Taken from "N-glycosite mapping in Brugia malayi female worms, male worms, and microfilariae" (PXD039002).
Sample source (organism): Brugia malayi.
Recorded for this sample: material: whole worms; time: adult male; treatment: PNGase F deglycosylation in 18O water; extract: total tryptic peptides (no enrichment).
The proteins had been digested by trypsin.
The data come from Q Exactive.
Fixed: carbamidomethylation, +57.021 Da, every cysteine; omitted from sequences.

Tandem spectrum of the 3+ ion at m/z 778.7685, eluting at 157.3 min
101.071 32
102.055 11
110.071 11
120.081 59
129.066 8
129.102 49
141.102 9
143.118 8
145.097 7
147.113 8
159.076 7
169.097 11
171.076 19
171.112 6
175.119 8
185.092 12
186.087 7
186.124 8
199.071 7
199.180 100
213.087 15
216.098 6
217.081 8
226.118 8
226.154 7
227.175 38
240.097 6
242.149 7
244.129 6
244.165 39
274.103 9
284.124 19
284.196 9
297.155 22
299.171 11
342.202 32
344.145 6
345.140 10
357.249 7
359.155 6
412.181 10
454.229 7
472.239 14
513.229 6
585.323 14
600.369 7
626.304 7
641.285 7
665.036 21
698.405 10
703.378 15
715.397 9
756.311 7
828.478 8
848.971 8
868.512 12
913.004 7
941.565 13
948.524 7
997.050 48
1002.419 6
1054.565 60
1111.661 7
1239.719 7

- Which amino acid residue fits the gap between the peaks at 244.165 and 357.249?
  It works out to 113.084, which fits leucine or isoleucine (L/I) (residue mass 113.084).

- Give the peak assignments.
  101.071 is immonium Q, 102.055 is immonium E, 129.102 is y1-H2O, 141.102 is internal-PA-CO, 143.118 is internal-GI-CO, 147.113 is y1, 169.097 is internal-PA, 171.112 is internal-GI, 185.092 is internal-DP-CO, 186.087 is internal-QG, 199.071 is internal-SE-H2O, 199.180 is a2, 213.087 is internal-DP, 216.098 is internal-QS, 217.081 is internal-SE, 226.154 is y2-H2O, 227.175 is b2, 242.149 is internal-QI, 244.129 is internal-DK, 244.165 is y2, 284.124 is internal-DPA, 284.196 is internal-GIL, 297.155 is internal-PAQ, 299.171 is internal-IQG, 342.202 is b3, 344.145 is internal-LDD, 345.140 is internal-QSE, 357.249 is y3, 359.155 is internal-DDK, 412.181 is internal-DPAQ, 472.239 is internal-LDDK, 513.229 is internal-PAQSE, 600.369 is y5, 641.285 is internal-PAQSEQ, 665.036 is y18^3+, 703.378 is y19^3+, 715.397 is y6, 828.478 is y7, 848.971 is y15^2+, 913.004 is y16^2+, 941.565 is y8, 948.524 is y17^2+, 997.050 is y18^2+, 1054.565 is y19^2+, 1111.661 is y10, 1239.719 is y11

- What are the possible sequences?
  IIDPAQSEQIQGILLDDKLPK, almost certain, 99%